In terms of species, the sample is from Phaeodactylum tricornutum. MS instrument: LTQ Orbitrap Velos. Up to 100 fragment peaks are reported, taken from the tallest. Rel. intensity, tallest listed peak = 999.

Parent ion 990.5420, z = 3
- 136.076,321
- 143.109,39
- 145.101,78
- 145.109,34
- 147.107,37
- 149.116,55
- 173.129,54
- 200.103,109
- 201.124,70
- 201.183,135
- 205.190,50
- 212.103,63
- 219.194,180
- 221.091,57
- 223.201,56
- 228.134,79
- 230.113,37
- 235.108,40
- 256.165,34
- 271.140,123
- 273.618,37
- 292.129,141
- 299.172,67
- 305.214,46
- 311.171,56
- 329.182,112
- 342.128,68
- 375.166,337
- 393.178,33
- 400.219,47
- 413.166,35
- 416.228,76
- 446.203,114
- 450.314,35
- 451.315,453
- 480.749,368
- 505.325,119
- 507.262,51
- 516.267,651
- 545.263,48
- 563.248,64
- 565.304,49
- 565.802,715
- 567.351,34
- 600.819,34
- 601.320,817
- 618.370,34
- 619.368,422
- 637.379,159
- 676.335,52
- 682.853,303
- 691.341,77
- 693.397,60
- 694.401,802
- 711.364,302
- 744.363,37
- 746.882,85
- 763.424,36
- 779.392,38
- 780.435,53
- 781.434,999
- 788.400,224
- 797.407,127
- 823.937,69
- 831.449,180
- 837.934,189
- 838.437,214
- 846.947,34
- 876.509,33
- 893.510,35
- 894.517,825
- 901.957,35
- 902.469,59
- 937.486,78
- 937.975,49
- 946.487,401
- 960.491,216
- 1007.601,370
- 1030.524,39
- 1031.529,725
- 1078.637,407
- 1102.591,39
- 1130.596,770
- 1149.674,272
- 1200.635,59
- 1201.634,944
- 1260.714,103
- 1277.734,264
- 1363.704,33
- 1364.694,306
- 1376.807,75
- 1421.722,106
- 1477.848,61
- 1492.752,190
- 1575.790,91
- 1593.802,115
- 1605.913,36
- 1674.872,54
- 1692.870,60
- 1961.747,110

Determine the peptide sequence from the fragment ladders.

The precursor at m/z 990.5420 with charge 3+ has a neutral mass of 2968.604 Da.

The y ions, taken from the C-terminus, build up from water plus a proton (19.018):
y1 451.315: +432.297 = K(+304.21)
y(n) 637.379: +186.064 = a gap (could be W, or A + D, or E + G, in either order)
y(n) 694.401: +57.022 = G
y(n) 781.434: +87.033 = S
y(n) 894.517: +113.083 = L/I
y(n) 1007.601: +113.084 = L/I
y(n) 1078.637: +71.036 = A
y(n) 1149.674: +71.037 = A
y(n) 1277.734: +128.060 = Q
y(n) 1376.807: +99.073 = V
y(n) 1477.848: +101.041 = T
y(n) 1605.913: +128.065 = a gap (could be Q, or A + G, in either order)
Spacing between the final y ion and MH+: 1363.70 = residues left unassigned

b ladder, starting at 1.007 for a proton, read from the N-terminus:
b2 505.325: +504.318 = a gap (could be L/I + S, or T + V, after taking off the terminal +304.21, in either order)
b3 619.368: +114.043 = N
b5 831.449: +212.081 = a gap (could be D + P, in either order)
b6 960.491: +129.042 = E
b7 1031.529: +71.038 = A
b8 1130.596: +99.067 = V
b9 1201.634: +71.038 = A
b10 1364.694: +163.060 = Y
b11 1421.722: +57.028 = G
b12 1492.752: +71.030 = A
b13 1593.802: +101.050 = T
b14 1692.870: +99.068 = V

The steps fix (504.318 Da)N(212.081 Da)EAVAYGATVQAALLSG(186.064 Da)K(+304.21), where a mass stands for residues that they leave open. Read L as L or I.

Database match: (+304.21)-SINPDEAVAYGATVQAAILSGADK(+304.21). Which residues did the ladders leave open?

504.318 = (+304.21)-SI (calculated 504.321)
212.081 = PD (calculated 212.080)
186.064 = AD (calculated 186.064)
Total: 2968.597 Da calculated, 2968.604 Da from the precursor.

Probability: 0.99
Ions assigned:
451.315: y1
637.379: y3
694.401: y4
781.434: y5
894.517: y6
1007.601: y7
1078.637: y8
1149.674: y9
1277.734: y10
1376.807: y11
1477.848: y12
1605.913: y14
505.325: b2
619.368: b3
831.449: b5
960.491: b6
1031.529: b7
1130.596: b8
1201.634: b9
1364.694: b10
1421.722: b11
1492.752: b12
1593.802: b13
1692.870: b14
763.424: y5-H2O
876.509: y6-H2O
1260.714: y10-NH3
1575.790: b13-H2O
1674.872: b14-H2O
1102.591: a8
173.129: TV-CO internal
200.103: QA internal
201.124: TV internal
212.103: NP internal
221.091: YG internal
228.134: IN internal
230.113: GAT internal
235.108: AY internal
256.165: AAI internal
271.140: QAA internal
292.129: AYG internal
299.172: VQA internal
311.171: TVQ-H2O internal
329.182: TVQ internal
342.128: PDE internal
393.178: YGAT internal
400.219: ATVQ internal
413.166: PDEA internal
136.076: Imm-Y
305.214: tag ion